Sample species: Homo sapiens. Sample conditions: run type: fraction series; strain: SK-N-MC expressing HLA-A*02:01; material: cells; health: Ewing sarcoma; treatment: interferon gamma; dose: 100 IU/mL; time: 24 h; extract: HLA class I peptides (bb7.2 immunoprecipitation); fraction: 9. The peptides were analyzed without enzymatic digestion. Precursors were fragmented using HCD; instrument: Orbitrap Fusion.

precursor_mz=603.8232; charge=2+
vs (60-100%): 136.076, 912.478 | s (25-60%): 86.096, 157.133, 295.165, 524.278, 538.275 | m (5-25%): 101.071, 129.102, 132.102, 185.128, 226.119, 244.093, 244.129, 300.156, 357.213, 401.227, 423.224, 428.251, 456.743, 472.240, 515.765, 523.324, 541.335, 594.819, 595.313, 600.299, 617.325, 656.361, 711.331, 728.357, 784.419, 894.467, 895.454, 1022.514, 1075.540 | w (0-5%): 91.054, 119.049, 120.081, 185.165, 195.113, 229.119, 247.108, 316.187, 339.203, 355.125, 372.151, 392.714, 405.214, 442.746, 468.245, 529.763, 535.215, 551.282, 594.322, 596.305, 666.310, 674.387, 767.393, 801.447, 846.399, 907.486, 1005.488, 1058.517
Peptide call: ALDKIDQQYL - firm, 99%
Chemical formula: C54H87N13O18
Calculated monoisotopic mass: 1205.6292 Da
Mass error: +2.2 ppm
Intensity explained: 80%
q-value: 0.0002
Measured neutral mass: 1205.632 Da
Fragment ions: 86.096 = L/I immonium, 101.071 = Q immonium, 132.102 = y1, 136.076 = Y immonium, 157.133 = a2, 185.128 = b2, 229.119 = int(LD), 244.093 = int(DQ), 244.129 = int(DK), 295.165 = y2, 300.156 = b3, 357.213 = int(LDK), 372.151 = int(DQQ), 392.714 = b7++, 405.214 = y3-H2O, 423.224 = y3, 428.251 = b4, 456.743 = b8++, 472.240 = int(DKID), 523.324 = b5-H2O, 529.763 = b9-NH3++, 535.215 = int(DQQY), 538.275 = b9++, 541.335 = b5, 551.282 = y4, 594.819 = p-H2O++, 595.313 = p-NH3++, 656.361 = b6, 666.310 = y5, 767.393 = b7-NH3, 784.419 = b7, 894.467 = b8-H2O, 895.454 = b8-NH3, 907.486 = y7, 912.478 = b8, 1005.488 = y8-NH3, 1022.514 = y8, 1058.517 = b9-NH3, 1075.540 = b9